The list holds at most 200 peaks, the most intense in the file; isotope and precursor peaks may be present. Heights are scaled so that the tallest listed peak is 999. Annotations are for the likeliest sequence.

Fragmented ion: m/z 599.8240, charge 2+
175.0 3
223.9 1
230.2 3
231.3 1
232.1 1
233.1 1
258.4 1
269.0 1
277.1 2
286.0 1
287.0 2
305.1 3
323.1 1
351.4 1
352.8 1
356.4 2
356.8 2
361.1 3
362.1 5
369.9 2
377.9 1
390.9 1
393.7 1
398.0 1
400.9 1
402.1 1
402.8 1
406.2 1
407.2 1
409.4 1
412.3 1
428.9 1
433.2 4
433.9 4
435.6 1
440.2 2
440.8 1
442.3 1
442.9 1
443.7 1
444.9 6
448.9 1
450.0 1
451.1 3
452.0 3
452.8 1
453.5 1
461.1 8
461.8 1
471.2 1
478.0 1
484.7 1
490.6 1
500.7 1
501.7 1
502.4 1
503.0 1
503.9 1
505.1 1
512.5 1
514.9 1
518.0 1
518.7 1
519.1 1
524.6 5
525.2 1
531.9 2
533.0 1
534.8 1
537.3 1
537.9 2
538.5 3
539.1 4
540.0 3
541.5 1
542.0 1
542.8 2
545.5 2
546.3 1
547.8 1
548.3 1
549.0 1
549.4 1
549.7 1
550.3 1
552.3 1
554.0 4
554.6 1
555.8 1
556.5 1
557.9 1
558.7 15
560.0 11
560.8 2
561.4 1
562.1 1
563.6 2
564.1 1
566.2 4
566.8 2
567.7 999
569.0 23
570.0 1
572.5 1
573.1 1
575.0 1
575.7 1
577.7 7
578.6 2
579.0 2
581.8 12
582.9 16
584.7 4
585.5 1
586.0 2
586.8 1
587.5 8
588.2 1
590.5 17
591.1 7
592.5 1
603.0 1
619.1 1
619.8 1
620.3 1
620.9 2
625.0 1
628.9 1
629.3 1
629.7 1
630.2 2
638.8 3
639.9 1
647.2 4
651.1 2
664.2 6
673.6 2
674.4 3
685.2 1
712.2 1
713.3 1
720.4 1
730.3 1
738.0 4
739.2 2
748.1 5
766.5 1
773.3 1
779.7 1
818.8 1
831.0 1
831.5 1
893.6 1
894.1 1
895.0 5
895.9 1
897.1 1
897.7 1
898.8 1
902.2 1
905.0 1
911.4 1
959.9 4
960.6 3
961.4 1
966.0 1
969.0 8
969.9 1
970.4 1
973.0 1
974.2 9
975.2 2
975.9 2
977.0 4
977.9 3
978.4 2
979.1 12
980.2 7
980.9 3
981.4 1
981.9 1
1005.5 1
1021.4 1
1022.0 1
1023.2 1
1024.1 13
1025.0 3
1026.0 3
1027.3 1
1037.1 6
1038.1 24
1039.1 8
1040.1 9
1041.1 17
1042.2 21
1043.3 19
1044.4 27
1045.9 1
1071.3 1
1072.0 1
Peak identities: none made
Proposed peptide: [+304.2071]-GVVSTM[+15.9949]ER
Probability correct: 0.90
Could also be: none close
Precursor mass error: -1.1 ppm
Residues the ladder does not order: G1-R8

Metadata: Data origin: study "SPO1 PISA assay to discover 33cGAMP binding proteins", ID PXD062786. Biological source: Bacillus phage SPO1. Recorded for this sample: material: phage-infected cell lysate; extract: soluble protein after heat treatment (PISA); multiplexed conditions: buffer control, 3′3′-cGAMP 200 µM, 3′3′-cGG 200 µM; heat gradient 48–58 °C. Protein cleavage by trypsin. MS instrument: Orbitrap Eclipse | fragmentation: CID. Fragment tolerance: 0.5 m/z.